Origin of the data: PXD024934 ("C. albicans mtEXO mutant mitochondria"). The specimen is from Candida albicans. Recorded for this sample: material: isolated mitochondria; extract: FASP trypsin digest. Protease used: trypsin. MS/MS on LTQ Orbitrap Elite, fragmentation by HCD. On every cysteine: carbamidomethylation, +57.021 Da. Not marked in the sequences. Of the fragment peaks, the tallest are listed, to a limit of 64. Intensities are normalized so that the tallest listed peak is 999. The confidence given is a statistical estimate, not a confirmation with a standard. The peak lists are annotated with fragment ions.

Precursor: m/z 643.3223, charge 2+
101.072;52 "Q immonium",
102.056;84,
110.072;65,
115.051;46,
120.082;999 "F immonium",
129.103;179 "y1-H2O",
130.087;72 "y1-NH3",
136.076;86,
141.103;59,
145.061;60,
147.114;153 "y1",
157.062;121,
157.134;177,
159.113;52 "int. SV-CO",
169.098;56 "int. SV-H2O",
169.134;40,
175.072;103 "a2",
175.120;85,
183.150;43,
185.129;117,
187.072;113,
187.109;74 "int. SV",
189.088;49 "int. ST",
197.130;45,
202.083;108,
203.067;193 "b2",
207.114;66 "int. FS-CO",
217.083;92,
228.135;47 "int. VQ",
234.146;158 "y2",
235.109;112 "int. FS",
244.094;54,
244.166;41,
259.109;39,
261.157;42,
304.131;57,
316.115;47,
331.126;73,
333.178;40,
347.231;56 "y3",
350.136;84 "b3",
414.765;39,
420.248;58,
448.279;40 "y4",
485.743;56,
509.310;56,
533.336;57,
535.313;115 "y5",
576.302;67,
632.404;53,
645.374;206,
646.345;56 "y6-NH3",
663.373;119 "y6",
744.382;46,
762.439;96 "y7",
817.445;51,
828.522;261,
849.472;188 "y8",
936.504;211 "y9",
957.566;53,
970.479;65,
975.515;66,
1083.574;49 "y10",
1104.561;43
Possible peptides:
  SDFSSVQSTISK | firm
Modifications: none
Theoretical neutral mass: 1284.6198 Da
Precursor mass error: +8.0 ppm
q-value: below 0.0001
Species: Candida albicans
Order not fixed by the main ion series: S1-D2